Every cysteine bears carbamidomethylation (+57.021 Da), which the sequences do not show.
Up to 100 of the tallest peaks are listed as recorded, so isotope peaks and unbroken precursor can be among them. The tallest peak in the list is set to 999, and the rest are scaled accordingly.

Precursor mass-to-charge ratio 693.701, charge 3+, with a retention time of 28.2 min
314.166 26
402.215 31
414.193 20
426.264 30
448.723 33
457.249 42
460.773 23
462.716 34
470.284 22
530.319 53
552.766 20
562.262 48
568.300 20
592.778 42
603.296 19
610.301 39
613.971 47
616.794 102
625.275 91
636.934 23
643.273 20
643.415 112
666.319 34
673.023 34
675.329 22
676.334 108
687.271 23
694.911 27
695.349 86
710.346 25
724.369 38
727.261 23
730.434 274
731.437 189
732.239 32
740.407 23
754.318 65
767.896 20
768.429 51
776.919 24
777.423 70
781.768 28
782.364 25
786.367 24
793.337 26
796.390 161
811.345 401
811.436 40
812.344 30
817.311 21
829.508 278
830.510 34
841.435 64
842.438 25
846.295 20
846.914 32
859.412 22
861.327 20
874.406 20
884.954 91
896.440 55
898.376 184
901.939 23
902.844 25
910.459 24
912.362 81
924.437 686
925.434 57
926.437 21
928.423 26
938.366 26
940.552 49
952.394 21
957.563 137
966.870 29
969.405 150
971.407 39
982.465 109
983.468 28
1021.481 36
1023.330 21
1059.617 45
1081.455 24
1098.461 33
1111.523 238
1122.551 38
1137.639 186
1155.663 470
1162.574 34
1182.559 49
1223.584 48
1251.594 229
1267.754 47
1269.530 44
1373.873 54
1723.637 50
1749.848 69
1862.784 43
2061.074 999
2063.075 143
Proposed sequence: AEAVHTSDIPTQVSLQAAIK, very likely
Modifications: none
Elemental formula: C90H151N25O31
Matched intensity: 43%
Cleavages seen: 9 of 19
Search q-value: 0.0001
From protein: Superoxide dismutase (PDIGIT_LOCUS9213, A0A9W4UK25)
Organism: Periconia digitata
Stretches of unproven order: A1-D8, Q16-A18, I19-K20
Fragment matches: 462.72 = b9^2+ | 470.28 = y9-H2O^2+ | 530.32 = y5 | 552.77 = b11-H2O^2+ | 616.79 = b12-H2O^2+ | 643.42 = y6 | 666.32 = b13-H2O^2+ | 675.33 = b13^2+ | 710.35 = b14-NH3^2+ | 730.43 = y7 | 731.44 = y7 iso1 | 777.42 = y15-H2O^2+ | 793.34 = b8-H2O | 811.35 = b8 | 812.34 = b8 iso1 | 829.51 = y8 | 830.51 = y8 iso1 | 896.44 = a9 | 901.94 = b18-NH3^2+ | 910.46 = b18^2+ | 924.44 = b9 | 925.43 = b9 iso1 | 926.44 = b9 iso2 | 940.55 = y9-NH3 | 957.56 = y9 | 1021.48 = b10 | 1122.55 = b11 | 1137.64 = y11-H2O | 1155.66 = y11

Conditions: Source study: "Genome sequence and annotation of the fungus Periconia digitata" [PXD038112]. Sample species: Periconia digitata. The sample: strain: Y3 (CNCM I-4278); material: mycelium. Proteins were proteolysed with trypsin. Instrument of acquisition: timsTOF Pro.